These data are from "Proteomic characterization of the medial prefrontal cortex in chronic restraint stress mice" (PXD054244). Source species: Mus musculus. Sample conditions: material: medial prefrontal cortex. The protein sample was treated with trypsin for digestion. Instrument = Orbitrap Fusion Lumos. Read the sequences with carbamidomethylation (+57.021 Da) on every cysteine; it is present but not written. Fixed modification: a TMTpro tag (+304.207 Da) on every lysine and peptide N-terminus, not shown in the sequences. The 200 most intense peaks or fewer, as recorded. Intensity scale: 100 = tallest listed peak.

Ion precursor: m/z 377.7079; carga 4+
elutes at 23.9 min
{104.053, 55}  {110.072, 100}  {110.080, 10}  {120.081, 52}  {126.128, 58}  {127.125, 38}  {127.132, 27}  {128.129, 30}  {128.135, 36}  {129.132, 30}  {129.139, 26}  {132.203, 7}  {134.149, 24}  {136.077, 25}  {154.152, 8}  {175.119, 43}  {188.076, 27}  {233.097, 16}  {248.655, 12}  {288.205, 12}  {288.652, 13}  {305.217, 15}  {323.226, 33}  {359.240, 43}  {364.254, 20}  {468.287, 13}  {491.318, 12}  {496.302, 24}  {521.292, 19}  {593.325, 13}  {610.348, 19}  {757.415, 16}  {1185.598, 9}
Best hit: MESVFNHAIR
Estimated probability: 0.99
Monoisotopic mass: 1506.7938 Da | From protein: Cytoplasmic FMR1-interacting protein 1 (Cyfip1, Q7TMB8) | Residues the ladder does not order: M1-V4
Fragment matches: 104.053 -> Imm-M, 110.072 -> Imm-H, 120.081 -> Imm-F, 126.128 -> reporter ion, 127.125 -> reporter ion, 127.132 -> reporter ion, 128.129 -> reporter ion, 128.135 -> reporter ion, 129.132 -> reporter ion, 129.139 -> reporter ion, 134.149 -> reporter ion, 175.119 -> y1, 248.655 -> y4++, 288.205 -> y2, 305.217 -> intact tag, 359.240 -> y3, 496.302 -> y4, 593.325 -> y5-NH3, 610.348 -> y5, 757.415 -> y6